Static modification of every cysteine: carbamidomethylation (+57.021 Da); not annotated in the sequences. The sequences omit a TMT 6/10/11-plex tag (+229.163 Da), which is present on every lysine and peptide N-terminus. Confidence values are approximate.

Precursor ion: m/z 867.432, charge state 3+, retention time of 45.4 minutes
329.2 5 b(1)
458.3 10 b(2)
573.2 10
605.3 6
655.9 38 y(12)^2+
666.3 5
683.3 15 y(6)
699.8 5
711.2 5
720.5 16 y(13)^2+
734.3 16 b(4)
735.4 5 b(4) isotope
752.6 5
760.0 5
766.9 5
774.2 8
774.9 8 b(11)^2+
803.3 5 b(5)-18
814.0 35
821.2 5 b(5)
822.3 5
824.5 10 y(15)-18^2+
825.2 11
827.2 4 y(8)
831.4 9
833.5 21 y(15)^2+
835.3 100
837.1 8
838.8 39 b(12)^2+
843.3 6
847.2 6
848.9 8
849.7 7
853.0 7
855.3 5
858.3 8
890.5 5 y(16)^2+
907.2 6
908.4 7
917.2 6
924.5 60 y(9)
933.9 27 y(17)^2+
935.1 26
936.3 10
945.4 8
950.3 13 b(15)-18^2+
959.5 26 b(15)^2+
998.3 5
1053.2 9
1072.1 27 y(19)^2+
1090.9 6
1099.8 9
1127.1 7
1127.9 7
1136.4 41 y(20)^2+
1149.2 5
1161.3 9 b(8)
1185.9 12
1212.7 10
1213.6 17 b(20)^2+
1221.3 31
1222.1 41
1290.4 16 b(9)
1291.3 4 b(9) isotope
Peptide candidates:
1) VEFESNPEETREPGSPPSVQR [secure, 99%]
Modifications: only the fixed ones; Molecular formula: C108[13C]4H175N30[15N]O40; Share of listed intensity explained: 48%; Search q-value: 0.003; Protein match: Coiled-coil domain-containing protein 86 (CCDC86, Q9H6F5); Protein's organism: Homo sapiens; Peptide ends: one end was not made by the enzyme; Stretches of unproven order: F3-E4, P7-E8, T10-R11, G14-S15, P16-Q20

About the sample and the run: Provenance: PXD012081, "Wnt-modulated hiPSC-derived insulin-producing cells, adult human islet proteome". Source organism: Homo sapiens. Experimental condition: run type: fraction series; material: hiPSC-derived pancreatic endocrine cells and adult pancreatic islets (mixed in TMT pool); extract: basic pH reversed-phase peptide fraction. Proteins were cut into peptides with trypsin. Instrument: Orbitrap Fusion (fragmentation by CID). Low-resolution MS/MS; allow 0.5 m/z on fragment masses.